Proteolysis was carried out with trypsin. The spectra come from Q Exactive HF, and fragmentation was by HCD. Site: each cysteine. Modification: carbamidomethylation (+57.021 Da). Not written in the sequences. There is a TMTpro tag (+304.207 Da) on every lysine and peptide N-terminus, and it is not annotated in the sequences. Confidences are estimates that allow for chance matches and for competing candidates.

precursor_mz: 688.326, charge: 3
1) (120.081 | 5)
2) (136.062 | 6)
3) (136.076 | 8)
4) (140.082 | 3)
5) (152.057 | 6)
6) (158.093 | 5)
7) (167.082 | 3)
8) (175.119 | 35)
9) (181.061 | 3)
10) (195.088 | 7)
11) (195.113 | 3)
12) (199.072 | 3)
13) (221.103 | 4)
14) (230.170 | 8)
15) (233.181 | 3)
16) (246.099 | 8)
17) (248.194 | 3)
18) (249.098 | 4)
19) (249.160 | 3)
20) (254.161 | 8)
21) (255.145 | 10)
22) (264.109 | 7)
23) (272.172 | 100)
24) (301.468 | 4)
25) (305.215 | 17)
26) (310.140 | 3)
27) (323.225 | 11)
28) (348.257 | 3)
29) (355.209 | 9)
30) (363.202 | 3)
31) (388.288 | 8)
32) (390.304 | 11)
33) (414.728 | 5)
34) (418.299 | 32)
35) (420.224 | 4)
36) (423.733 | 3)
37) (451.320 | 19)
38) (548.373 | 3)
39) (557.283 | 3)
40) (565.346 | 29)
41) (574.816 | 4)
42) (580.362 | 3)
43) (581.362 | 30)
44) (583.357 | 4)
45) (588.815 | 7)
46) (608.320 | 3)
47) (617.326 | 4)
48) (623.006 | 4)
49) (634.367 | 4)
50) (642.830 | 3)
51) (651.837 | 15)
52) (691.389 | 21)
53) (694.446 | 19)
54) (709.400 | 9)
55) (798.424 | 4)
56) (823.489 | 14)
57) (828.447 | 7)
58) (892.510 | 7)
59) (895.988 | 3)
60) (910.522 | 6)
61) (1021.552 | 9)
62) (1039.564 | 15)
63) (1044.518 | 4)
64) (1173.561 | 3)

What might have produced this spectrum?
IYLESEHGS(ph)PLT(ph)PR
Certainty: strong

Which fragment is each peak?
136.076: immonium Y
158.093: y(1)-NH3
175.119: y(1)
195.088: int(HG)
254.161: y(2)-H2O
255.145: y(2)-NH3
272.172: y(2)
305.215: intact tag
355.209: y(3)-H3PO4
390.304: a(1)
418.299: b(1)
565.346: y(5)-H3PO4
581.362: b(2)
588.815: b(7)^2+
608.320: b(8)-H2O^2+
617.326: b(8)^2+
651.837: b(9)-H3PO4^2+
694.446: b(3)
823.489: b(4)
892.510: b(5)-H2O
910.522: b(5)
1021.552: b(6)-H2O
1039.564: b(6)

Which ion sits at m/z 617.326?
m/z 617.326 represents b(8)^2+, namely the first 8 residues (IYLESEHG), charge 2+.